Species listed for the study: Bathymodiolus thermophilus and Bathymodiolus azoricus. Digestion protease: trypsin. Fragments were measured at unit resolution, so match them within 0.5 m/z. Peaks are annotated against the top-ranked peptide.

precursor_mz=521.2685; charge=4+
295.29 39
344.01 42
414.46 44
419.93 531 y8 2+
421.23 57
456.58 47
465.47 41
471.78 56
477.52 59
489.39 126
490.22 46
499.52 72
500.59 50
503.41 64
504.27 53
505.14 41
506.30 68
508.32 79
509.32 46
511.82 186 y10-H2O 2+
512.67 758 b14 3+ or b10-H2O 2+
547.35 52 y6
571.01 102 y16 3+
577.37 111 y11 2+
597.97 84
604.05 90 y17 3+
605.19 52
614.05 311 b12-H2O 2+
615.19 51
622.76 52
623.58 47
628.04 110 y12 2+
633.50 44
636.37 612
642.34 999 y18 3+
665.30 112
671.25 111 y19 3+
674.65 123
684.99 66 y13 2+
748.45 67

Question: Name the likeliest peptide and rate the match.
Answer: {"ASDVKNVNTLSDYKGASNAK": "confident"}